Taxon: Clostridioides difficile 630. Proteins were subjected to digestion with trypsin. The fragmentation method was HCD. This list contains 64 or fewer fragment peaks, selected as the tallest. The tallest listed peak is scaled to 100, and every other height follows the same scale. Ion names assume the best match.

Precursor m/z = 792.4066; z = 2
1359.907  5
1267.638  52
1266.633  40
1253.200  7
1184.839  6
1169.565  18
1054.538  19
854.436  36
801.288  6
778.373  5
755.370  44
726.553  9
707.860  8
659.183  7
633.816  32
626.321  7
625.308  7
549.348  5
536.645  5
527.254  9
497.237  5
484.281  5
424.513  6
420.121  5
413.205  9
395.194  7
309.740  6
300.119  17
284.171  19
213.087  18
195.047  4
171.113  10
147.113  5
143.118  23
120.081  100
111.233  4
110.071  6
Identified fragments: immonium F (120.081); y11 isotope (1267.638); y6 (755.370); y11 (1266.633); y7 (854.436); y11 2+ (633.816); a2 (143.118); y9 (1054.538); y2 (284.171); y10 (1169.565); int PD (213.087); int PDS (300.119); b2 (171.113); y4 (527.254); int PDSL (413.205); y5 (626.321); y11-NH3 2+ (625.308); immonium H (110.071); y1 (147.113)
Peptide: GIFPDSLVEVNEHK (99%)
Formula: C71H110N18O23 | Theoretical neutral mass: 1582.7991 Da | Mass error: -0.3 ppm | Matched intensity: 82% | Bonds covered: 10 of 13 | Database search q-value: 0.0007 | Protein: Amino acid permease (CD630_26120, Q182U7) | Taxon: Clostridioides difficile | Precursor neutral mass: 1582.799 Da | Order taken from the database: G1-I2, S6-L7, N11-E12